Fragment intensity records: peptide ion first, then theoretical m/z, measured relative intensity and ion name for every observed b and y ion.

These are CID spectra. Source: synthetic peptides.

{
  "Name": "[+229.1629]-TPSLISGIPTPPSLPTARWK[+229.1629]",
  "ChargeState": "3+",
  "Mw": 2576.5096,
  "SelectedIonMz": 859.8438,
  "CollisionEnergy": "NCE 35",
  "data": [[331.218,9,"b1"],[359.732,1,"y3++"],[376.276,6,"y1"],[395.250,1,"y4++"],[494.301,3,"y6++"],[515.303,3,"b3"],[550.843,1,"y7++"],[562.355,2,"y2"],[594.359,4,"y8++"],[628.387,17,"b4"],[642.885,7,"y9++"],[691.411,100,"y10++"],[718.456,3,"y3"],[741.471,15,"b5"],[741.935,6,"y11++"],[789.493,6,"y4"],[790.462,67,"y12++"],[828.503,29,"b6"],[847.004,2,"y13++"],[875.514,2,"y14++"],[885.524,29,"b7"],[890.541,3,"y5"],[919.030,19,"y15++"],[975.572,8,"y16++"],[987.594,14,"y6"],[998.608,47,"b8"],[1008.588,3,"b18++"],[1100.678,5,"y7"],[1101.628,6,"b19++"],[1124.157,55,"y19++"],[1187.710,2,"y8"],[1196.709,17,"b10"],[1284.763,9,"y9"],[1381.815,18,"y10"],[1482.863,4,"y11"],[1579.916,20,"y12"]]
}

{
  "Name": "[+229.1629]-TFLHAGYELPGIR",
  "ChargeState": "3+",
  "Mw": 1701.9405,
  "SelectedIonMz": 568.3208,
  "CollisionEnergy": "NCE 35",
  "data": [[175.119,3,"y1"],[221.642,1,"y4++"],[331.218,2,"b1"],[342.706,5,"y6++"],[345.224,2,"y3"],[364.718,78,"b4++"],[400.237,30,"b5++"],[424.237,4,"y7++"],[428.748,63,"b6++"],[442.277,48,"y4"],[478.286,15,"b2"],[488.267,4,"y9++"],[510.279,25,"b7++"],[555.361,31,"y5"],[556.796,20,"y10++"],[574.801,43,"b8++"],[591.370,100,"b3"],[613.338,2,"y11++"],[631.343,43,"b9++"],[679.869,2,"b10++"],[684.404,32,"y6"],[686.872,3,"y12++"],[708.380,8,"b11++"],[728.429,20,"b4"],[764.922,6,"b12++"],[799.466,2,"b5"],[847.467,20,"y7"],[856.488,2,"b6"],[904.489,56,"y8"],[975.526,42,"y9"]]
}

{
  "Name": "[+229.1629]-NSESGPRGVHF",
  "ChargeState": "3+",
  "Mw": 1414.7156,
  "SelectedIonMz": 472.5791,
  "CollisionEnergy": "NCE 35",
  "data": [[166.086,9,"y1"],[230.121,9,"y4++"],[303.145,5,"y2"],[308.172,1,"y5++"],[344.213,4,"b1"],[356.698,2,"y6++"],[385.209,3,"y7++"],[402.214,4,"y3"],[428.725,45,"y8++"],[431.245,5,"b2"],[459.235,3,"y4"],[479.251,1,"b7++"],[507.762,5,"b8++"],[557.296,84,"b9++"],[560.288,27,"b3"],[615.336,1,"y5"],[625.826,100,"b10++"],[704.341,1,"b5"]]
}

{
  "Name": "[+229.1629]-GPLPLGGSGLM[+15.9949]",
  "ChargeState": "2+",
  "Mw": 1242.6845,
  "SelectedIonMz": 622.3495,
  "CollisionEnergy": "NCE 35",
  "data": [[279.137,12,"y2"],[287.192,2,"b1"],[336.159,13,"y3"],[423.191,13,"y4"],[480.212,12,"y5"],[497.328,96,"b3"],[537.234,52,"y6"],[594.381,44,"b4"],[707.465,58,"b5"],[747.371,92,"y8"],[764.487,19,"b6"],[821.508,13,"b7"],[908.540,35,"b8"],[957.507,2,"y10"],[965.562,31,"b9"],[1078.646,100,"b10"]]
}

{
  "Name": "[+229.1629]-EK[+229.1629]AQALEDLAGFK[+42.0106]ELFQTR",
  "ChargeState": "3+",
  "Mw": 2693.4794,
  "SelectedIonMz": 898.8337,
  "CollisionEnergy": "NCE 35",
  "data": [[276.167,1,"y2"],[359.213,2,"b1"],[394.258,1,"b3++"],[404.225,3,"y3"],[458.287,8,"b4++"],[493.805,10,"b5++"],[550.347,7,"b6++"],[551.294,14,"y4"],[614.869,10,"b7++"],[664.378,11,"y5"],[672.382,100,"b8++"],[716.471,1,"b2"],[728.924,37,"b9++"],[764.443,47,"b10++"],[787.508,2,"b3"],[793.420,39,"y6"],[854.949,1,"y14++"],[866.488,12,"b12++"],[915.566,2,"b4"],[951.540,6,"b13++"],[963.526,13,"y7"],[986.604,2,"b5"],[1016.062,18,"b14++"],[1072.604,17,"b15++"],[1099.688,2,"b6"],[1110.594,7,"y8"],[1146.138,9,"b16++"],[1167.616,35,"y9"],[1168.644,20,"y18++"],[1210.167,7,"b17++"],[1228.730,2,"b7"],[1238.653,18,"y10"],[1260.691,4,"b18++"],[1343.757,3,"b8"],[1351.737,9,"y11"],[1456.841,2,"b9"],[1466.764,4,"y12"],[1527.878,2,"b10"],[1584.900,1,"b11"],[1595.806,2,"y13"]]
}

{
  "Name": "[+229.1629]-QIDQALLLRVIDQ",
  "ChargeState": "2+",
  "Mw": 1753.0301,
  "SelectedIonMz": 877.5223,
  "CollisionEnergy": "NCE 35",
  "data": [[358.229,4,"b1"],[471.313,2,"b2"],[586.340,20,"b3"],[630.357,1,"y5"],[640.898,6,"b9++"],[642.370,1,"y11++"],[690.432,5,"b10++"],[714.398,2,"b4"],[743.441,2,"y6"],[746.974,10,"b11++"],[785.435,4,"b5"],[804.488,100,"b12++"],[856.525,4,"y7"],[898.520,4,"b6"],[969.609,1,"y8"],[1011.604,3,"b7"],[1040.646,1,"y9"],[1124.688,2,"b8"],[1168.705,13,"y10"],[1283.732,2,"y11"],[1396.816,3,"y12"]]
}

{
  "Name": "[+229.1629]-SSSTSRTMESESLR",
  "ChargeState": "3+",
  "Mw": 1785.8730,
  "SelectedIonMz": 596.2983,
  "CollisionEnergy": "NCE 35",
  "data": [[175.119,12,"y1"],[288.203,4,"y2"],[317.202,4,"b1"],[375.235,37,"y3"],[404.234,9,"b2"],[418.227,22,"b6++"],[426.200,1,"y7++"],[468.751,6,"b7++"],[491.266,12,"b3"],[504.278,10,"y4"],[534.271,9,"b8++"],[554.774,13,"y9++"],[591.310,23,"y5"],[592.314,4,"b4"],[598.290,4,"y10++"],[642.309,12,"b10++"],[648.814,4,"y11++"],[679.346,14,"b5"],[692.330,27,"y12++"],[706.830,100,"b11++"],[720.352,29,"y6"],[735.846,19,"y13++"],[750.346,91,"b12++"],[806.888,50,"b13++"],[835.447,3,"b6"],[851.393,14,"y7"],[936.495,1,"b7"],[952.440,21,"y8"]]
}

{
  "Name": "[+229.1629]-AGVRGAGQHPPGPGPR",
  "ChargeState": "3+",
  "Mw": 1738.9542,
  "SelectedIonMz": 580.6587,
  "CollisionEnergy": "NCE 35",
  "data": [[175.119,6,"y1"],[213.627,2,"y4++"],[242.137,1,"y5++"],[272.172,6,"y2"],[290.664,5,"y6++"],[301.207,3,"b1"],[307.203,5,"b4++"],[329.193,4,"y3"],[335.714,3,"b5++"],[339.190,38,"y7++"],[358.229,4,"b2"],[371.232,3,"b6++"],[399.743,8,"b7++"],[407.720,8,"y8++"],[426.246,18,"y4"],[457.297,10,"b3"],[463.772,17,"b8++"],[471.749,7,"y9++"],[483.267,20,"y5"],[500.260,7,"y10++"],[532.302,100,"b9++"],[535.778,24,"y11++"],[564.289,33,"y12++"],[613.398,12,"b4"],[629.354,9,"b11++"],[642.339,6,"y13++"],[657.865,16,"b12++"],[677.373,71,"y7"],[691.874,8,"y14++"],[706.391,6,"b13++"],[720.384,23,"y15++"],[734.902,15,"b14++"],[741.457,6,"b6"],[783.429,20,"b15++"],[798.478,4,"b7"],[814.432,12,"y8"],[926.537,10,"b8"],[942.490,1,"y9"],[999.512,2,"y10"],[1063.596,13,"b9"],[1127.570,3,"y12"]]
}

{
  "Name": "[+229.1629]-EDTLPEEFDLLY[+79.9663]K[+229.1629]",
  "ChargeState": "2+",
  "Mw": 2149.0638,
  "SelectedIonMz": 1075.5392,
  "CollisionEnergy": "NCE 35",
  "data": [[359.213,7,"b1"],[376.276,12,"y1"],[474.240,47,"b2"],[575.287,30,"b3"],[619.305,18,"y2"],[688.371,68,"b4"],[731.857,4,"y9++"],[732.389,17,"y3"],[785.424,3,"b5"],[788.399,2,"y10++"],[838.923,2,"y11++"],[845.474,68,"y4"],[896.436,3,"y12++"],[914.467,20,"b6"],[960.500,17,"y5"],[1043.509,59,"b7"],[1107.569,22,"y6"],[1190.578,12,"b8"],[1236.611,6,"y7"],[1305.605,54,"b9"],[1365.654,12,"y8"],[1418.689,10,"b10"],[1462.707,100,"y9"],[1531.773,12,"b11"],[1575.791,8,"y10"],[1676.839,28,"y11"],[1774.803,6,"b12"],[1791.865,5,"y12"]]
}

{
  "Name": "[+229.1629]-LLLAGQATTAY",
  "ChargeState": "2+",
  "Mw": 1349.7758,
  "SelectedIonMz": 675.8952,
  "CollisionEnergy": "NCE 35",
  "data": [[526.251,33,"y5"],[569.422,67,"b3"],[640.460,67,"b4"],[711.331,33,"y7"],[782.368,33,"y8"],[825.540,100,"b6"],[896.577,67,"b7"],[997.624,67,"b8"],[1098.672,67,"b9"]]
}

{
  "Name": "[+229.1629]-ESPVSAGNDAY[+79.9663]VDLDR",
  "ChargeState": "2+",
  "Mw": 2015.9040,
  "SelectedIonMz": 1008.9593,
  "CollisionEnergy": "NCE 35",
  "data": [[290.146,1,"y2"],[359.213,21,"b1"],[403.230,40,"y3"],[446.245,32,"b2"],[518.257,13,"y4"],[543.298,5,"b3"],[617.325,10,"y5"],[642.366,43,"b4"],[729.398,23,"b5"],[786.341,3,"y14++"],[800.435,29,"b6"],[829.857,3,"y15++"],[857.457,12,"b7"],[860.355,10,"y6"],[931.392,100,"y7"],[971.500,20,"b8"],[1046.419,14,"y8"],[1086.526,99,"b9"],[1157.564,11,"b10"],[1160.462,7,"y9"],[1217.483,39,"y10"],[1288.521,20,"y11"],[1375.553,34,"y12"],[1400.593,12,"b11"],[1474.621,12,"y13"],[1499.662,15,"b12"],[1571.674,30,"y14"],[1614.689,39,"b13"],[1658.706,15,"y15"],[1727.773,4,"b14"],[1842.800,27,"b15"]]
}

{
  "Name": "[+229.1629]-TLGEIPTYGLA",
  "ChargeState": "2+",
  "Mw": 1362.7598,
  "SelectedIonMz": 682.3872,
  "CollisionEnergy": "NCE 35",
  "data": [[260.160,3,"y3"],[423.224,5,"y4"],[621.324,74,"y6"],[630.366,5,"b4"],[734.408,5,"y7"],[743.450,100,"b5"],[941.551,10,"b7"],[1104.614,15,"b8"],[1161.635,36,"b9"]]
}